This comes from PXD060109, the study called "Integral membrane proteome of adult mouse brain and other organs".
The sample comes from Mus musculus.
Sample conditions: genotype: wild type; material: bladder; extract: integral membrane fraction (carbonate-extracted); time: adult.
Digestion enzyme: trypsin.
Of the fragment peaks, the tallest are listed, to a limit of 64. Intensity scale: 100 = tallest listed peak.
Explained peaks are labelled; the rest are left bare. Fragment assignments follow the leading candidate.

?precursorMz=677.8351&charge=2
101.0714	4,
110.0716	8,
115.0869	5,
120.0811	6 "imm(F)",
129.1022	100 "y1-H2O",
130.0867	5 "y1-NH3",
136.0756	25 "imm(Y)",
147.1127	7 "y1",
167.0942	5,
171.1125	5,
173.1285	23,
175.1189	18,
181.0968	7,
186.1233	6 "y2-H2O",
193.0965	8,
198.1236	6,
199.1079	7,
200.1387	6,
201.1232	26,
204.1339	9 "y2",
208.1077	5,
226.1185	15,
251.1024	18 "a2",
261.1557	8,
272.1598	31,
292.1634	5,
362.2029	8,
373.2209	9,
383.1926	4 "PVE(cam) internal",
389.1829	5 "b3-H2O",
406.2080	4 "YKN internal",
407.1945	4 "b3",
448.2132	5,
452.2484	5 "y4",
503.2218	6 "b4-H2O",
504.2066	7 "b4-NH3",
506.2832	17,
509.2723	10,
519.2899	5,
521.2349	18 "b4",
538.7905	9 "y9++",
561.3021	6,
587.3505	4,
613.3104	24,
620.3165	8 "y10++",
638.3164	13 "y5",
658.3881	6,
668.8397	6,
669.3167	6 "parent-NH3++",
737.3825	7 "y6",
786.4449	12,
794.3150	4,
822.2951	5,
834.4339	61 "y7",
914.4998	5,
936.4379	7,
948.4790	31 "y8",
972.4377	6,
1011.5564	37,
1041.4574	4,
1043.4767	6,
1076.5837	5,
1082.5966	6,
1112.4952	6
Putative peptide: DYKNPVE(cam)FTGK
Assignment confidence: 45%
Other possibilities: none of these [55%]
Measured neutral mass: 1353.656 Da